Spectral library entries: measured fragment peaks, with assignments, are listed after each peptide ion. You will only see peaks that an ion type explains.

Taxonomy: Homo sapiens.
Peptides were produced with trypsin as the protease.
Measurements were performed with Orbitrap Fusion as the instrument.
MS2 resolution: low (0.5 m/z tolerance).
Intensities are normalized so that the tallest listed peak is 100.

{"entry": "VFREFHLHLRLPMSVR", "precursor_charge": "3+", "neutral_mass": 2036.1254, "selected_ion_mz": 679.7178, "mzs": [175.20,408.89,589.33,611.33,668.39,674.04,725.12,753.58,839.21,882.57], "intensities": [73,24,29,24,28,100,19,23,28,17], "label": ["y(1)","b(6)++","y(5)","y(10)++","b(10)++","prec-H2O+++","b(11)++","y(12)++","b(13)++","b(14)++"]}
Confidence: confident, 99%